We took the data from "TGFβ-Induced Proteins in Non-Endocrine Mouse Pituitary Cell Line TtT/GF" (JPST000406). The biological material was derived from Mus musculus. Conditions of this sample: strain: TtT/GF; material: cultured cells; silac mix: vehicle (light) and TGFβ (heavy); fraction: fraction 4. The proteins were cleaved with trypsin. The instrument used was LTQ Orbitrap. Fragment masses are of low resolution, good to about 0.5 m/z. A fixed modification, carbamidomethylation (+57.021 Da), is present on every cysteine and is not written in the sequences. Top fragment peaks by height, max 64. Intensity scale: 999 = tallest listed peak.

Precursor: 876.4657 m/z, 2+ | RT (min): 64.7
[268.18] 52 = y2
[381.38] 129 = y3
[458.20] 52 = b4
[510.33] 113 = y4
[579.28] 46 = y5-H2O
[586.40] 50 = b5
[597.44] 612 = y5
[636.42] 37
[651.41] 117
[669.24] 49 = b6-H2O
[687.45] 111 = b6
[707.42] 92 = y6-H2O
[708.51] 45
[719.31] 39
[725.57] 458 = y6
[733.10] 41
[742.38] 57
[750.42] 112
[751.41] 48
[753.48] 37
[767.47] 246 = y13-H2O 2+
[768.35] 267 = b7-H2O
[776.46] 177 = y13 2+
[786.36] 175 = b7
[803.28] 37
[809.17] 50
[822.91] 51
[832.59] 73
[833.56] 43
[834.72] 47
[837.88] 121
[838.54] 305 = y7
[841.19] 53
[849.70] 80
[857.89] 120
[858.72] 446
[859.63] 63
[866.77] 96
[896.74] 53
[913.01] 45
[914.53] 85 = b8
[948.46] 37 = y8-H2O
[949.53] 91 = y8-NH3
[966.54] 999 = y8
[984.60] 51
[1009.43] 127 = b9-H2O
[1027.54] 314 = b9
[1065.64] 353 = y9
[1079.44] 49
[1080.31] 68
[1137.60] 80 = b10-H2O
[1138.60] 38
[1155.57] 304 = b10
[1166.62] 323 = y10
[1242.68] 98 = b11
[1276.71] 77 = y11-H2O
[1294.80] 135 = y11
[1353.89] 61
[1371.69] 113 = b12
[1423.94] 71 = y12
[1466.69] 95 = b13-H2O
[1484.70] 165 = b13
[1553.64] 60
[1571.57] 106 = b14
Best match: SLQEQTVQLQSELSR[Label:13C(6)]
Match confidence: 99%
Precursor mass error: +0.7 ppm | Intensity explained: 74% | Backbone bonds with an ion: 13 of 14 | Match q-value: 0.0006 | Order not shown by the fragments: S1-L2